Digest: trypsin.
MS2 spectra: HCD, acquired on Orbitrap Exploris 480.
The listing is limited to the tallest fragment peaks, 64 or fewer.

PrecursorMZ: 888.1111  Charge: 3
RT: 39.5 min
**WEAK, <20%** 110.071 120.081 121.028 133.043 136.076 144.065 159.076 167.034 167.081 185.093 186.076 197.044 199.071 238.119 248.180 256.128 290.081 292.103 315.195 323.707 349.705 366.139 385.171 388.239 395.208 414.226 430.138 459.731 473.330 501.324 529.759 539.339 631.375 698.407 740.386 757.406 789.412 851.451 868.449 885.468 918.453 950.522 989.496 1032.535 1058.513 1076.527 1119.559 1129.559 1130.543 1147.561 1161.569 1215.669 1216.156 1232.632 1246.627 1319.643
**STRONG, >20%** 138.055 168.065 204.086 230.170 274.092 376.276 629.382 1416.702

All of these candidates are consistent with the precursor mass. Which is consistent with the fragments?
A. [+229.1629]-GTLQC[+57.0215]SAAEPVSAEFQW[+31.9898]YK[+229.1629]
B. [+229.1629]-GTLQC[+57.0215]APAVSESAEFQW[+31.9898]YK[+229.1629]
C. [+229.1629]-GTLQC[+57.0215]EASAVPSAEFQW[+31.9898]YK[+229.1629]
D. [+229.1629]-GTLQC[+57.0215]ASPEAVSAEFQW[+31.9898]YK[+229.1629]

Chosen: C ([+229.1629]-GTLQC[+57.0215]EASAVPSAEFQW[+31.9898]YK[+229.1629]). A count of matched b and y ions gives 13 for A, 12 for B, 17 for C and 12 for D.

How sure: fairly high
Marked peaks: 629.382 [b4], 230.170 [cleaved tag], 1416.702 [y9], 376.276 [y1], 1147.561 [b9], 501.324 [b3], 789.412 [b5], 757.406 [y3], 1076.527 [b8], 539.339 [y2], 918.453 [b6], 1032.535 [y5], 885.468 [y4], 1246.627 [b10], 290.081 [int(C[+57.0215]E)], 385.171 [int(PSAE)], 120.081 [imm(F)], 1058.513 [b8-H2O], 740.386 [y3-NH3], 133.043 [imm(C(cam))], 1129.559 [b9-H2O], 989.496 [b7], 1161.569 [y6], 473.330 [a3], 185.093 [int(PS)], 238.119 [int(PSA-H2O)], 256.128 [int(PSA)], 1319.643 [y8], 388.239 [b2], 1130.543 [b9-NH3], 868.449 [y4-NH3], 167.081 [int(PS-H2O)], 1119.559 [a9], 159.076 [int(AS)], 136.076 [imm(Y)]